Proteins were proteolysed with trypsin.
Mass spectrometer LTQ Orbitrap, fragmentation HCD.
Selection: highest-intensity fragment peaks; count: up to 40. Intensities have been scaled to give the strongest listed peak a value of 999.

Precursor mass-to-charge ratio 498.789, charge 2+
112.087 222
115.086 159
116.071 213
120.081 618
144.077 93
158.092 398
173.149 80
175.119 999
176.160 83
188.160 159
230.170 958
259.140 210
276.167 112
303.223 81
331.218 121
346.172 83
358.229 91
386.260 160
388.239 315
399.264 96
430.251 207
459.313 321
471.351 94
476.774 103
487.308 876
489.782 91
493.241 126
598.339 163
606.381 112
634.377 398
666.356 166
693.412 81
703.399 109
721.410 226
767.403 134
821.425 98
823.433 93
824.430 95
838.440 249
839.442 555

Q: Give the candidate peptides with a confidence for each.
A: [TMT6plex]-TGVFSTR
Confidence in the match: 99%
Could also be: none in contention

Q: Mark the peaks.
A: imm R-NH3 at 112.087; imm F at 120.081; y1-NH3 at 158.092; y1 at 175.119; whole tag at 230.170; y2-NH3 at 259.140; y2 at 276.167; a1 at 303.223; b1 at 331.218; y3-NH3 at 346.172; b2 at 388.239; a3 at 459.313; b3 at 487.308; precursor-H2O²⁺ at 489.782; y4-NH3 at 493.241; a4 at 606.381; b4 at 634.377; y6 at 666.356; a5 at 693.412; b5-H2O at 703.399; b5 at 721.410

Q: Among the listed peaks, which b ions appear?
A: b1, b2, b3, b4 and b5.